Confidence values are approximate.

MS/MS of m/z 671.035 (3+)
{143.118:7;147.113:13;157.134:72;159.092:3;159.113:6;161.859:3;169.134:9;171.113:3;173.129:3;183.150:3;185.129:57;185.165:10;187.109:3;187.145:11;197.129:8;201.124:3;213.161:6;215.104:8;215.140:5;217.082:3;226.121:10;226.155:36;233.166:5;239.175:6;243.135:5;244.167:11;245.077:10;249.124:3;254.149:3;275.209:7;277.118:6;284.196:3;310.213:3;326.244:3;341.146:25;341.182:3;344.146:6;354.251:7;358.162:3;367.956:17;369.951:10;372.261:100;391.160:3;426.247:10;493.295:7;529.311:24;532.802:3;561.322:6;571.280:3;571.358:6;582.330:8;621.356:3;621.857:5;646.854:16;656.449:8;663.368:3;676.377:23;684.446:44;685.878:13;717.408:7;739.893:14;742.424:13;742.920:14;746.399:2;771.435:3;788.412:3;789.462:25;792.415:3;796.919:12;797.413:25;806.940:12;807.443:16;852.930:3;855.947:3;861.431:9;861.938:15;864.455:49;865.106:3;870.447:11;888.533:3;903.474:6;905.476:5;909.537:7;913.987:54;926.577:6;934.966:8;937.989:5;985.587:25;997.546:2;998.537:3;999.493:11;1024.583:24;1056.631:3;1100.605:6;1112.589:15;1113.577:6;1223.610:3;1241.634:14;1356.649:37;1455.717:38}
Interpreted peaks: y1 +K = 147.113, y2 +K = 275.209, y3 +P = 372.261, y8 = 926.577, y10(2+) +WE = 621.356, y11(2+) +E = 685.878, y12(2+) +L = 742.424, y13(2+) +E = 806.940, y14(2+) +D = 864.455, y15(2+) +V = 913.987, b2 +AL = 185.129, b3 +V = 284.196, y3-H2O = 354.251, y14-NH3(2+) = 855.947, y15-NH3(2+) = 905.476, a2 = 157.134, int. DPK = 341.182, int. VDE = 344.146, int. DEL = 358.162, imm(W) = 159.092, y12(2+) 13C = 742.920, y13(2+) 13C = 807.443
Rank 1: ALVDELEWEIARVDPKK, probability 99%
PTMs: none
Share of listed intensity explained: 38%
Bonds covered: 10 of 16
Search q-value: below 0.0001
Taxon: Mus musculus
Neutral mass: 2010.083 Da
Order taken from the database: A1-L2, W8-E9, I10-D14

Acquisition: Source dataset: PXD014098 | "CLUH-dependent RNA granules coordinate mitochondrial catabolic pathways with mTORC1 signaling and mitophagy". The sample is from Mus musculus. Proteolysis: trypsin. The instrument in this experiment was Q Exactive; ions were fragmented by HCD.